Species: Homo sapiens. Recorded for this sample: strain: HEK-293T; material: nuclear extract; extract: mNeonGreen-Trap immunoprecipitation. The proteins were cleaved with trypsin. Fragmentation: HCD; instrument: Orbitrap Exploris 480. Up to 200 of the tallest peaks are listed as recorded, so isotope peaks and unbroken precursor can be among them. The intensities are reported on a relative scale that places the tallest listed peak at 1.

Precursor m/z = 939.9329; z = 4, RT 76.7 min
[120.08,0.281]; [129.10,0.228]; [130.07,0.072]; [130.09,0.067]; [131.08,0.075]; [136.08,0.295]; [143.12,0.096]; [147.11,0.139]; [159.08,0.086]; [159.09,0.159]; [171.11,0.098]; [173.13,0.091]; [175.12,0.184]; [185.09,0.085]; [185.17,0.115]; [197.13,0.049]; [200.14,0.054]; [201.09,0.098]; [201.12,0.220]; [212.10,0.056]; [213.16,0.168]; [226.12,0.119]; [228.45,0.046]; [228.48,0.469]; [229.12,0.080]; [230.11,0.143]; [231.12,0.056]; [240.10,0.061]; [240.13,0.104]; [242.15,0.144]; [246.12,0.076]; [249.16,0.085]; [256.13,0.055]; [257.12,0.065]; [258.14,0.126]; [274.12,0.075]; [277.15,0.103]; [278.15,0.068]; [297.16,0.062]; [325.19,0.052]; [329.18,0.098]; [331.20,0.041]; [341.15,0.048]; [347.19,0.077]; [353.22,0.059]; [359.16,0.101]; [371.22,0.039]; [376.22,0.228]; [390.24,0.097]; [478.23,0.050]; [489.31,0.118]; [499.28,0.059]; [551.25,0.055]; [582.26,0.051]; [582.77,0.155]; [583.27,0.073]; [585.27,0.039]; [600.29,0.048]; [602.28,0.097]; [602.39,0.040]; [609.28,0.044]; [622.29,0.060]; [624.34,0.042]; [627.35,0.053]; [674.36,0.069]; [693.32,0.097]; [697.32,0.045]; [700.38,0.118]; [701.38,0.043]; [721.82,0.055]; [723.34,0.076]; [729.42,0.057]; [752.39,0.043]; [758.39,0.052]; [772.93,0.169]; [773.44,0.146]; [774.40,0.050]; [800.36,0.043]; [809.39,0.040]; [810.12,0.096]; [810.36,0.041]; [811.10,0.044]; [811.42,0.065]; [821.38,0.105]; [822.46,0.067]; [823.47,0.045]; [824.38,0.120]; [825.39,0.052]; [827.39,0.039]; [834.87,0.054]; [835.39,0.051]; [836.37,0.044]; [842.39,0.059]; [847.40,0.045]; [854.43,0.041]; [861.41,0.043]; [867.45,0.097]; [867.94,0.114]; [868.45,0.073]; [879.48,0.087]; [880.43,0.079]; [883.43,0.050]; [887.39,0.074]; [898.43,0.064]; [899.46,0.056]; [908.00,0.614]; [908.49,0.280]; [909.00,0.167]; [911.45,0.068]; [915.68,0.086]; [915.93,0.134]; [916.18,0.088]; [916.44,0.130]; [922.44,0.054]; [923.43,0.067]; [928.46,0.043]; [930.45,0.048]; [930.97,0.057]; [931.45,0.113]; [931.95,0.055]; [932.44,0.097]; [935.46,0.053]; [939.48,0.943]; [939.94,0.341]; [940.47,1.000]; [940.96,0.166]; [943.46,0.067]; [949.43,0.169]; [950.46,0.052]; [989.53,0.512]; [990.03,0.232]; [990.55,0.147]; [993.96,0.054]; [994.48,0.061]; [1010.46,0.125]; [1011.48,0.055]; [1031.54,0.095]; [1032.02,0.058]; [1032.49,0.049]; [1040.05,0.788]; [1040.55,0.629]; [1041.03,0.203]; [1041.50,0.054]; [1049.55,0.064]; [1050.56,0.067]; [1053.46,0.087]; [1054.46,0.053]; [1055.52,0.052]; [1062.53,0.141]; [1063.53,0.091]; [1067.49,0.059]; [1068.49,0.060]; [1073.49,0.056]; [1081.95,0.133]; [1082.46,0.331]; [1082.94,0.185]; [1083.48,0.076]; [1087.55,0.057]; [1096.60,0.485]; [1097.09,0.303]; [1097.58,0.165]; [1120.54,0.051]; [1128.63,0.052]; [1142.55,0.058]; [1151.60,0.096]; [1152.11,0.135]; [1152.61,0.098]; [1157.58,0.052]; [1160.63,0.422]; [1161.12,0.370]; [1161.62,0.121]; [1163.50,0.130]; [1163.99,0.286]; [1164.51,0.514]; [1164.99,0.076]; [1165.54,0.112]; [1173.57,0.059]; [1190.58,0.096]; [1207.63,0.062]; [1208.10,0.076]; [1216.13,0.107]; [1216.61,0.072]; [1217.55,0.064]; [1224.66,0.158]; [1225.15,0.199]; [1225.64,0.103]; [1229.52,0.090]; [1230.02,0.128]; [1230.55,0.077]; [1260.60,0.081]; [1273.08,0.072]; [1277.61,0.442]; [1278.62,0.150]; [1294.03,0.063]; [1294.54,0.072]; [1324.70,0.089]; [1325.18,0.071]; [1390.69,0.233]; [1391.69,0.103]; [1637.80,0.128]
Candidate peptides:
* DLGSQTPQALTFNDGMSEVKDEQTPGWTTAASDMK: strong, 90%
Calculated mass: 3755.6931 Da
Error: +2.5 ppm
Explained intensity: 10%
Backbone bonds with an ion: 14 of 34
Neutral mass: 3755.702 Da
Order not fixed by the main ion series: D1-L2, G3-T6, P7-Q8, L10-E22, Q23-T24, A31-D33
Annotation:
m/z 147.11: y1+
m/z 278.15: y2+
m/z 551.25: y5+
m/z 622.29: y6+
m/z 723.34: y7+
m/z 824.38: y8+
m/z 1010.46: y9+
m/z 1067.49: y10+
m/z 582.77: y11++
m/z 697.32: y13++
m/z 229.12: b2+
m/z 602.28: b6+
m/z 827.39: b8+
m/z 898.43: b9+
m/z 129.10: y1-H2O+
m/z 130.09: y1-NH3+
m/z 810.36: b8-NH3+
m/z 994.48: b10-NH3+
m/z 201.12: a2+
m/z 258.14: a3+
m/z 120.08: imm(F)
m/z 159.09: imm(W)
m/z 583.27: y11++ iso1
m/z 825.39: y8+ iso1
m/z 1068.49: y10+ iso1